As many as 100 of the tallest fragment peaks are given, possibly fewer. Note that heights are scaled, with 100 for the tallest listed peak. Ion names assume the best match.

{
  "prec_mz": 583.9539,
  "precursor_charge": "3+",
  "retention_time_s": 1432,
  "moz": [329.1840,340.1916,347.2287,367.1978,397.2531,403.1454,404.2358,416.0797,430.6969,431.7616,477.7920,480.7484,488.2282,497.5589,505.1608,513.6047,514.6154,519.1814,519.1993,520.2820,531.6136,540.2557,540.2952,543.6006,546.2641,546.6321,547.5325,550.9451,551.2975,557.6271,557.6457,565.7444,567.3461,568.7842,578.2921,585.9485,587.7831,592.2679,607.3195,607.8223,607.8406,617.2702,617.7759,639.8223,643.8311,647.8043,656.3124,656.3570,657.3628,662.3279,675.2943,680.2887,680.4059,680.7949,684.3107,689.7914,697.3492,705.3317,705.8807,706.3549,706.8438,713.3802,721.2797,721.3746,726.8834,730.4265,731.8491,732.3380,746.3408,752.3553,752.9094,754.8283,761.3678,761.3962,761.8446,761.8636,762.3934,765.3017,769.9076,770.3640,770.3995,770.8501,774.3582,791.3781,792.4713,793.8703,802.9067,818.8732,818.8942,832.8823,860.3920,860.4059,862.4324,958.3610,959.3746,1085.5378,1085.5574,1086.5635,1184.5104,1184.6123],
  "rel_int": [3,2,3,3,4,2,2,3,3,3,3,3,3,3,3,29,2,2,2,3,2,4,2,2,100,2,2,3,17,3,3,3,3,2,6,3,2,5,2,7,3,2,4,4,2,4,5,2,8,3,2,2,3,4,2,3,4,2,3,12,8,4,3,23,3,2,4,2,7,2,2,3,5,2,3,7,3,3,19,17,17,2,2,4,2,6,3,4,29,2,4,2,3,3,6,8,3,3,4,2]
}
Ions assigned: 347.23 is y3 +SLK | 662.33 is y6 +EEG | 791.38 is y7 +E | 958.36 is y8 +S(ph) | 592.27 is y10^2+ +PK | 656.31 is y11^2+ +K | 770.36 is y13^2+ +EV | 818.89 is y14^2+ +P | 546.26 is y14^3+ | 340.19 is b3 +LPE | 567.35 is b5 +VK | 774.36 is y7-NH3 | 860.41 is y8-H3PO4 | 430.70 is y8-H3PO4^2+ | 1085.54 is y10-H3PO4 | 607.32 is y11-H3PO4^2+ | 647.80 is y11-NH3^2+ | 721.37 is y13-H3PO4^2+ | 761.37 is y13-H2O^2+ | 761.86 is y13-NH3^2+ | 769.91 is y14-H3PO4^2+ | 793.87 is b14-NH3^2+ | 551.30 is precursor-H3PO4^3+ | 578.29 is precursor-NH3^3+ | 403.15 is internal EEGS
Suggested sequence: LPEVKPKS(ph)EEEGSLK (98%)
Modifications: phosphorylation on S8 | Mass error: -11.3 ppm | Share of listed intensity explained: 50% | Cleavages seen: 9 of 14 | Species: Homo sapiens | Measured neutral mass: 1748.840 Da

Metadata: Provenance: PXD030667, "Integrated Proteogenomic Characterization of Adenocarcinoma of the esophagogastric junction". The material is from Homo sapiens. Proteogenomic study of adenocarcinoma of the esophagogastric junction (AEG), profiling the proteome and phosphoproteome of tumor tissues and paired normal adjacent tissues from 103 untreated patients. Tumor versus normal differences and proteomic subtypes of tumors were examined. The proteins had been digested by trypsin. Instrument | autoflex.